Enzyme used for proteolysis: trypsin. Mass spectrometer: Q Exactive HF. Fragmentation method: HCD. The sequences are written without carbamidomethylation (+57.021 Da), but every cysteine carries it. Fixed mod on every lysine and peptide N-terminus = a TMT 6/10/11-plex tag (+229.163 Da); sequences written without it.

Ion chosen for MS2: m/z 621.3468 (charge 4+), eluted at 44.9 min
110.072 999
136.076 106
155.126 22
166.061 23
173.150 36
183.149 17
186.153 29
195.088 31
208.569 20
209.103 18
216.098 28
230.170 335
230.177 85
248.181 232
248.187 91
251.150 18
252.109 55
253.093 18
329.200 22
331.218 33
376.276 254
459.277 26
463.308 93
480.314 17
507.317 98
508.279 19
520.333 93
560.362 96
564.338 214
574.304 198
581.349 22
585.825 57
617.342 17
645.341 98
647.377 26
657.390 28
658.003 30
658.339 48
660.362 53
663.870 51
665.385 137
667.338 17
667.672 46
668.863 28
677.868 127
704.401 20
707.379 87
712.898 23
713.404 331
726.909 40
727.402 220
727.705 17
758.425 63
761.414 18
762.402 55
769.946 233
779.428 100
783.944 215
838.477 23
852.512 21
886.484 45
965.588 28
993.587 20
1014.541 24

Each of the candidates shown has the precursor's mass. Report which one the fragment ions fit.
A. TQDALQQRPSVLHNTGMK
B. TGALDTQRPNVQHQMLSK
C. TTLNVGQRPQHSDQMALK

Option A: TQDALQQRPSVLHNTGMK. Series b and y, matched ions: 16 for A, 5 for B and 2 for C.

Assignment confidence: almost certain, 99%
Identified fragments: 376.276 = y1, 507.317 = y2, 564.338 = y3, 665.385 = y4, 779.428 = y5, 331.218 = b1, 459.277 = b2, 574.304 = b3, 645.341 = b4, 758.425 = b5, 886.484 = b6, 1014.541 = b7, 585.825 = b8^2, 677.868 = b10^2, 727.402 = b11^2, 783.944 = b12^2, 647.377 = y4-H2O, 761.414 = y5-H2O, 762.402 = y5-NH3, 668.863 = b10-H2O^2, 617.342 = a4, 216.098 = int(NT), 251.150 = int(LH), 252.109 = int(HN), 110.072 = imm(H), 230.170 = tag ion